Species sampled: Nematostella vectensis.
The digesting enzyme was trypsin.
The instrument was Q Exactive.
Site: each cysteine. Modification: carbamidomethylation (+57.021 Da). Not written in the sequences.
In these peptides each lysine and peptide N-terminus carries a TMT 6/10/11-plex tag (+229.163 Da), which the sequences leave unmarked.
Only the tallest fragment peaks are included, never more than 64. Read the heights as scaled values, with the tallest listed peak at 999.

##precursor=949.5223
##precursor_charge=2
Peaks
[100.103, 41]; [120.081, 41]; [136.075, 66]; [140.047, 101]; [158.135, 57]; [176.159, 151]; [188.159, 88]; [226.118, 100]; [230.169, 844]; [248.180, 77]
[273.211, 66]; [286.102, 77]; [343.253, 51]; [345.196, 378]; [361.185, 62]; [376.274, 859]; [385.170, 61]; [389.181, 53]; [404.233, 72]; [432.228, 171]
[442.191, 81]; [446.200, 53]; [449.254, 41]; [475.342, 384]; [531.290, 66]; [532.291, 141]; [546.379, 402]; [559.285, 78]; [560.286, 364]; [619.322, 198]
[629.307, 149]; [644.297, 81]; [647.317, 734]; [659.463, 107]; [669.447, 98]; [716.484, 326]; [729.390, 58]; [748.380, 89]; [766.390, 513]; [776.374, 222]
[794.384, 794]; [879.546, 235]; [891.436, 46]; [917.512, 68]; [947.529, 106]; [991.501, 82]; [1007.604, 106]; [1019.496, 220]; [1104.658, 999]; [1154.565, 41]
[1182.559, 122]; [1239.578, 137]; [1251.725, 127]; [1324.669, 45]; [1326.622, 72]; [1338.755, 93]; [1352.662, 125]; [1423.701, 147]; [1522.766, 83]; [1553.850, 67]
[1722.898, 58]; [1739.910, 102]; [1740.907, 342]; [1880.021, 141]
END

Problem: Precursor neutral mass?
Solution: 1897.030 Da, the result of (m/z minus 1.00728) times 2.

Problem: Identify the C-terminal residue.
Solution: Lysine, symbol K.

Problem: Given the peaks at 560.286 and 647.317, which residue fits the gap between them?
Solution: The residue mass of serine (S) is 87.032, which matches the gap of 87.031.

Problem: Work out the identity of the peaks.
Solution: 1104.658 is y9, 376.274 is y1, 230.169 is whole tag, 794.384 is b5, 647.317 is b4, 766.390 is a5, 546.379 is y3, 475.342 is y2, 345.196 is b1, 560.286 is b3, 716.484 is y5, 879.546 is y6, 776.374 is b5-H2O, 1019.496 is b8, 619.322 is a4, 432.228 is b2, 629.307 is b4-H2O, 1423.701 is b12, 532.291 is a3, 1239.578 is b10, 1251.725 is y10, 1352.662 is b11, 1182.559 is b9, 659.463 is y4, 1007.604 is y8, 226.118 is int PGA, 1338.755 is y11, 1522.766 is b13, 991.501 is a8, 559.285 is int PGAYGL, 404.233 is a2, 1553.850 is y13, 136.075 is immonium Y, 389.181 is int SFPG, 446.200 is int PGAYG, 891.436 is b6, 1324.669 is a11, 1154.565 is a9, 120.081 is immonium F

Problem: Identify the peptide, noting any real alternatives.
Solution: DSQSFPGAYGLAVK 99%

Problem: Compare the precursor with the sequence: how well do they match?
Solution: Against the calculated m/z of 949.5248, the error is -2.7 ppm.

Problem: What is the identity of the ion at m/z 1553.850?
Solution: Peak m/z 1553.850 -> y13: the last 13 residues (SQSFPGAYGLAVK), charge 1+.